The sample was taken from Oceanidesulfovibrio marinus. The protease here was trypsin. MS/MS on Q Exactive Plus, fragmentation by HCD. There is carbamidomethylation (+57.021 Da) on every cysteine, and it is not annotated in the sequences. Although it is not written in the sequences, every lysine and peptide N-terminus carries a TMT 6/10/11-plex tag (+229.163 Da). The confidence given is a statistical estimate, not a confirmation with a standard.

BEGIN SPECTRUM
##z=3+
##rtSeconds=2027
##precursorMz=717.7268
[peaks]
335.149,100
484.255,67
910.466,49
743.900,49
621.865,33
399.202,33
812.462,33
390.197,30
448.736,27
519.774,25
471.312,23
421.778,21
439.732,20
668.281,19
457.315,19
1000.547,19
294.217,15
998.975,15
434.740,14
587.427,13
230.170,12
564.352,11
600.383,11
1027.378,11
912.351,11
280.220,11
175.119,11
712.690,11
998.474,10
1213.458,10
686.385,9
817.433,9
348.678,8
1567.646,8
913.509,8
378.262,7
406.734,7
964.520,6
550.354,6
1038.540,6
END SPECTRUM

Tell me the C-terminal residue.
R (arginine).

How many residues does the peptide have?
Residues: 19.

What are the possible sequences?
AHEETVAALSTPDVAGVVR
Assignment confidence: high, 99%

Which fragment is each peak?
484.255 b7(2+)
399.202 b5(2+)
812.462 y8
390.197 b5-18(2+)
448.736 b6(2+)
519.774 b8(2+)
439.732 b6-18(2+)
1000.547 y10
230.170 whole tag
600.383 y6
175.119 y1
348.678 b4(2+)
913.509 y9
406.734 y8(2+)
1038.540 b8
Apparently also in the isolation window: KPASVWDEDFADCR, 3+, precursor 718.70. Ions: y2 335.149, y5 668.281, y7 912.351, y8 1027.378, y9 1213.458, y13 1567.646